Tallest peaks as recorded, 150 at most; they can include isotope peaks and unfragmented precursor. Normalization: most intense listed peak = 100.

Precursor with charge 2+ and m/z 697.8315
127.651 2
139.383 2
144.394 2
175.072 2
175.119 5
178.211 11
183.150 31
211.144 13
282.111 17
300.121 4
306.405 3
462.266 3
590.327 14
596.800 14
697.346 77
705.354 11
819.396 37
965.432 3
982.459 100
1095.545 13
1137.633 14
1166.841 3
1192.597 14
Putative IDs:
- DSPIYNDQSTVR (confidence 99%)
Modifications: none | Source protein: Protein lap4 isoform X11 (LOC113496801, A0A7E5VUK8) | Precursor neutral mass: 1393.648 Da | Order taken from the database: D1-S2, S9-V11
Ion assignments:
y_1	175.119
y_4	462.266
y_5	590.327
y_6	705.354
y_7	819.396
y_8	982.459
y_9	1095.545
y_10	1192.597
y_10^2	596.800
b_3	300.121
y_8-17	965.432
b_3-18	282.111
a_2	175.072
internal PI-28	183.150
internal PI	211.144

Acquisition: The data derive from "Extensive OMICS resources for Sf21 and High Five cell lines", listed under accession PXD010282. Species in the dataset: Spodoptera frugiperda and Trichoplusia ni. Sample conditions: strain: High Five; material: cells; extract: tryptic peptides, high pH reversed-phase prefractionated; method: MaxQuant Andromeda peak list, HCD FTMS. Peptides were generated by digestion with trypsin. Fragments with a clear isotope pattern were recalculated as singly charged ions.